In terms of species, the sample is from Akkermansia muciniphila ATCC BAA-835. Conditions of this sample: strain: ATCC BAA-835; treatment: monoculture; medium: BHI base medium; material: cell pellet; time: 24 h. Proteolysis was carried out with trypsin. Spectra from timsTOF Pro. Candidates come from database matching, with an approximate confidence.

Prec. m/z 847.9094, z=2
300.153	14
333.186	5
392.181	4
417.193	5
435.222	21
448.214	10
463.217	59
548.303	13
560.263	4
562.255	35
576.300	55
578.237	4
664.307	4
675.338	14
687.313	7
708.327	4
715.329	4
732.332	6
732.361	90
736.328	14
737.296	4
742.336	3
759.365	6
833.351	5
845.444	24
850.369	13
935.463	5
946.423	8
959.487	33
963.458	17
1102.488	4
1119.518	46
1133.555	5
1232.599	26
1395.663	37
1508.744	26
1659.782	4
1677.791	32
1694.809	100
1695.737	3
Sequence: ADIYIC[+57.0215]NLGINDTGR
Confidence in the match: 99%
Formula: C71H115N21O25S; Monoisotopic mass: 1693.8094 Da; Explained intensity: 89%; Cleavages seen: 11 of 14; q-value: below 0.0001; Organism: Akkermansia muciniphila; Precursor neutral mass: 1693.804 Da; Residues the ladder does not order: A1-D2, T13-R15
Explained peaks:
  1694.81 precursor
  732.36 y7
  463.22 b4
  576.30 b5
  1119.52 y10
  1395.66 y12
  562.26 y5
  959.49 y9
  1232.60 y11
  1508.74 y13
  845.44 y8
  435.22 a4
  963.46 b8
  736.33 b6
  675.34 y6
  300.15 b3
  850.37 b7
  548.30 a5
  448.21 y4
  946.42 b8-NH3
  935.46 a8
  333.19 y3
  1133.56 b10
  833.35 b7-NH3
  392.18 DIY internal
  1102.49 y10-NH3
  560.26 y10++
  715.33 y7-NH3